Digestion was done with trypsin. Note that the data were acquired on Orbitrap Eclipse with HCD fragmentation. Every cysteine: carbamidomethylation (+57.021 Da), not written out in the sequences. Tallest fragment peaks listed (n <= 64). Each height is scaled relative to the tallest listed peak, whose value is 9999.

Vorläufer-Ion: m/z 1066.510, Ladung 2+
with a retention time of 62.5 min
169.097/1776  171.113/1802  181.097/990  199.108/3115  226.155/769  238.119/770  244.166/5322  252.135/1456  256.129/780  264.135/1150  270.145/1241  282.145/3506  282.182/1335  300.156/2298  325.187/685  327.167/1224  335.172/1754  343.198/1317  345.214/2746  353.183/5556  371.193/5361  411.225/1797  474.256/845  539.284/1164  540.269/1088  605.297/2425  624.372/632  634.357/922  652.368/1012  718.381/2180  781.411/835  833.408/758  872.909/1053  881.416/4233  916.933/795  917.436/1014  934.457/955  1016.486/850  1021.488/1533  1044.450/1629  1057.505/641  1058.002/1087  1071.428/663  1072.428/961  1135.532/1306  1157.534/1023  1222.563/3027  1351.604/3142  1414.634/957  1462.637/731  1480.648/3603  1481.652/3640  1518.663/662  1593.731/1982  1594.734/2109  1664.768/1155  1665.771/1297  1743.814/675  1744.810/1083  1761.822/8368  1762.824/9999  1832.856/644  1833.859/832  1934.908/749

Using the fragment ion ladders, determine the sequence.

Precursor m/z 1066.510, charge 2+, neutral mass 2131.005 Da.

Start at 19.018 (water plus a proton) and follow the y series from the C-terminus:
y2 244.166: +225.148 = a gap that could be K + P
y3 345.214: +101.048 = T
y4 474.256: +129.042 = E
y5 605.297: +131.041 = M
y6 718.381: +113.084 = L/I
y7 833.408: +115.027 = D
y8 934.457: +101.049 = T
y9 1021.488: +87.031 = S
y10 1135.532: +114.044 = N
y11 1222.563: +87.031 = S
y12 1351.604: +129.041 = E
y13 1480.648: +129.044 = E
y14 1593.731: +113.083 = L/I
y15 1664.768: +71.037 = A
y16 1761.822: +97.054 = P
y17 1832.856: +71.034 = A
What is left from the last y ion to MH+: 299.16 = a gap that could be L/I + W

b series, reading in from the N-terminus, initial value a proton (1.007):
b2 199.108: +198.101 = a gap that could be P + T
b3 300.156: +101.048 = T
b4 371.193: +71.037 = A
b6 539.284: +168.091 = a gap that could be A + P
b7 652.368: +113.084 = L/I
b8 781.411: +129.043 = E
b(n) 1414.634: +633.223 = an unresolved gap

These steps get as far as [198.101 Da]TAPALEESNSTDLMET[225.148 Da], leaving the gaps open. Read L as L or I.

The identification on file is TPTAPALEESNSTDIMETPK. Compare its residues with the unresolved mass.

198.101 = TP (calculated 198.100)
225.148 = PK (calculated 225.148)
Calculated mass 2130.999 Da; observed 2131.005 Da.

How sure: secure, 99%
Peak identities: 1762.824 y16 iso1, 1761.822 y16, 353.183 b4-H2O, 371.193 b4, 244.166 y2, 881.416 y16++, 1481.652 y13 iso1, 1480.648 y13, 282.145 b3-H2O, 1351.604 y12, 199.108 b2, 1222.563 y11, 345.214 y3, 605.297 y5, 300.156 b3, 718.381 y6, 1594.734 y14 iso1, 1593.731 y14, 171.113 a2, 411.225 int(PALE), 169.097 int(AP), 1021.488 y9, 252.135 int(PTA-H2O), 282.182 int(PAL), 343.198 a4, 1135.532 y10, 1665.771 y15 iso1, 270.145 int(PTA), 539.284 b6, 1664.768 y15, 540.269 int(PALEE), 1058.002 p-NH3++, 1744.810 y16-NH3, 872.909 y16-NH3++, 917.436 y8-NH3, 652.368 b7, 181.097 b2-H2O, 1414.634 b14, 934.457 y8, 634.357 b7-H2O, 474.256 y4, 781.411 b8, 1833.859 y17 iso1, 916.933 y17++, 226.155 y2-H2O, 833.408 y7, 1462.637 y13-H2O, 1743.814 y16-H2O, 1832.856 y17, 1057.505 p-H2O++, 624.372 a7